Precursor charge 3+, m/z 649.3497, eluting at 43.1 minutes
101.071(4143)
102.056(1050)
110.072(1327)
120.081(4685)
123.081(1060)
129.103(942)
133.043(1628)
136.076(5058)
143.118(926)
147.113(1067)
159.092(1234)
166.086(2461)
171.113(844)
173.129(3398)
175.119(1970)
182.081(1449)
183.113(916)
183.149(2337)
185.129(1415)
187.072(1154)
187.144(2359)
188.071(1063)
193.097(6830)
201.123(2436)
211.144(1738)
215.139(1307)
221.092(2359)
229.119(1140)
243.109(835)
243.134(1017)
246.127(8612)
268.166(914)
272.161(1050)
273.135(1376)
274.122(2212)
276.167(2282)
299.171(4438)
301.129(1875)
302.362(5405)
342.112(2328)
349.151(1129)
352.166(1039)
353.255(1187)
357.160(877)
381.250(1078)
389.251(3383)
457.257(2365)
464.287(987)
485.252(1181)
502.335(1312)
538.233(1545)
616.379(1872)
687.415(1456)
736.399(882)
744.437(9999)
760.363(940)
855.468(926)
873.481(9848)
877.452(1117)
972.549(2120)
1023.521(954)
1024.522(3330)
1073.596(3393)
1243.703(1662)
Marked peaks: y1 (175.12); y2 (276.17); y3 (389.25); y4 (502.34); y5 (616.38); y6 (687.42); y7 (744.44); y8 (873.48); y9 (972.55); y10 (1073.60); y12 (1243.70); b2 (221.09); b3 (349.15); b8 (760.36); y8-H2O (855.47); a2 (193.10); GAN internal (243.11); PIG internal (268.17); GIT internal (272.16); ANI internal (299.17); PIGI internal (381.25); imm Q (101.07); imm E (102.06); imm Y (136.08)
Putative IDs:
  GYQGSPIGITVEGANILTR [confident]
PTMs: none; Calculated mass: 1945.0269 Da; Error: +0.2 ppm; Explained intensity: 48%; Backbone bonds with an ion: 14 of 18; Neutral mass: 1945.027 Da; Residues the ladder does not order: G1-Y2, G4-I7

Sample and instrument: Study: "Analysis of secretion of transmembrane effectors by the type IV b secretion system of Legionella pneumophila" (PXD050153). The sample analysed here came from Legionella pneumophila. Peptides were produced with trypsin as the protease. Instrument used: Q Exactive. Fragmentation used: HCD.